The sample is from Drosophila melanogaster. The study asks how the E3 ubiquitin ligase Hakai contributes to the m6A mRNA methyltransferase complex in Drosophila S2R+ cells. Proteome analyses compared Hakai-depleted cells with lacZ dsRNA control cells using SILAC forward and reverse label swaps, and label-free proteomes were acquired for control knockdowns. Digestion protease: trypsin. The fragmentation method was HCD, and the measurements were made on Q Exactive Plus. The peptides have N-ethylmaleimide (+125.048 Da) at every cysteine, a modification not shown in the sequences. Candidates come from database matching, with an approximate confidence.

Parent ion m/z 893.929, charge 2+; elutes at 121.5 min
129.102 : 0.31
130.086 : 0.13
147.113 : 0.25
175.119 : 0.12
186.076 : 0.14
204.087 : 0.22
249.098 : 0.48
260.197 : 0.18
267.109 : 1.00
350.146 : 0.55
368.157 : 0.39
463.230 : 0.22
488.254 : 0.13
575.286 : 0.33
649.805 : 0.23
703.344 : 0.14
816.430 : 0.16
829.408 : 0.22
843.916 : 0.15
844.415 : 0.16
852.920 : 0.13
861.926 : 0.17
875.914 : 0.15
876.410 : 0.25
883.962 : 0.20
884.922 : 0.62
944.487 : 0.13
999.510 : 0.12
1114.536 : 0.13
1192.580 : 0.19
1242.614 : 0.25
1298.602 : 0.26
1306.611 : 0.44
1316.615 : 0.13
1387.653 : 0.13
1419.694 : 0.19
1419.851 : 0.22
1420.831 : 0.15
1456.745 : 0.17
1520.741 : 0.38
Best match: EHTINTM[+15.9949]QLQSCLK (almost certain)
Elemental formula: C74H123N21O26S2; Measured neutral mass: 1785.843 Da; Residues whose order the peaks leave open: T6-M7
Assignments:
129.102,y(1)-H2O+
130.086,y(1)-NH3+
147.113,y(1)+
249.098,b(2)-H2O+
260.197,y(2)+
267.109,b(2)+
350.146,b(3)-H2O+
368.157,b(3)+
463.230,b(4)-H2O+
488.254,y(3)+
575.286,y(4)+
703.344,y(5)+
816.430,y(6)+
829.408,y(13)++
861.926,p-CH4SO++
884.922,p-H2O++
944.487,y(7)+
1192.580,y(9)+
1242.614,y(10)-CH4SO+
1306.611,y(10)+
1419.694,y(11)+
1456.745,y(12)-CH4SO+
1520.741,y(12)+